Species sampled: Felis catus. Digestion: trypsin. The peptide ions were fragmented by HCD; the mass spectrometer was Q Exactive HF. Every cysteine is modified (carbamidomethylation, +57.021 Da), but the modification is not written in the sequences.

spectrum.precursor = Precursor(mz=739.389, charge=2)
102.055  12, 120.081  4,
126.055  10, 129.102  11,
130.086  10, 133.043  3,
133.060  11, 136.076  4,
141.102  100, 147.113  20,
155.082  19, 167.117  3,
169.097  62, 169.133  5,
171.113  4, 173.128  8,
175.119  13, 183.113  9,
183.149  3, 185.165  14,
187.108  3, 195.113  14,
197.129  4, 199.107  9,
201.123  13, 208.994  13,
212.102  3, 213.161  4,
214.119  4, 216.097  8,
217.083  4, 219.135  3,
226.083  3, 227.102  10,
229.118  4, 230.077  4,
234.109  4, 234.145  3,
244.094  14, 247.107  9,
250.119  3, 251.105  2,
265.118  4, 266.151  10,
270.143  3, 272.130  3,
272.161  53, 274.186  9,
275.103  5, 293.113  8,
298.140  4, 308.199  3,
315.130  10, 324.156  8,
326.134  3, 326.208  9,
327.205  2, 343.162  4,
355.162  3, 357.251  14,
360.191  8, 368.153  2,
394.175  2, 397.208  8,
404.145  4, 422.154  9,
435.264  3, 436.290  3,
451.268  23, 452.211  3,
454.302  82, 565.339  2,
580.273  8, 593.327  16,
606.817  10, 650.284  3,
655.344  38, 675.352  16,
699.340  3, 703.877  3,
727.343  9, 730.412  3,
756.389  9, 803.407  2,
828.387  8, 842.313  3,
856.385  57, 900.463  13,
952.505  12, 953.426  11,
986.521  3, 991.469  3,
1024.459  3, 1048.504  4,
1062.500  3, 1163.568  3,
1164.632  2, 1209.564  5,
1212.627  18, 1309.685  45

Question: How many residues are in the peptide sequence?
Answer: Number of residues: 13.

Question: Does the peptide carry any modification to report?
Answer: No, nothing to report.

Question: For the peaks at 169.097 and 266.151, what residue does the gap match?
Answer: A gap of 97.054 fits proline (P), residue mass 97.053.

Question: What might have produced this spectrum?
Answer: APPPEQQFEPPLK
Confidence in the match: very high, 99%

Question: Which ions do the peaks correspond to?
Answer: 102.055 E immonium, 120.081 F immonium, 129.102 y(1)-H2O, 130.086 y(1)-NH3, 141.102 a(2), 147.113 y(1), 169.097 b(2), 266.151 b(3), 308.199 internal-PPL, 324.156 internal-PPE, 355.162 internal-PEQ, 357.251 y(3), 436.290 y(4)-H2O, 452.211 internal-PPEQ, 454.302 y(4), 565.339 y(5)-H2O, 580.273 internal-PPEQQ, 606.817 y(10)^2, 655.344 y(11)^2, 703.877 y(12)^2, 727.343 internal-PPEQQF, 730.412 y(6), 986.521 y(8), 1212.627 y(10), 1309.685 y(11)

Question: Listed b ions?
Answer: b2 and b3.

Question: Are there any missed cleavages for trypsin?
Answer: No missed cleavages.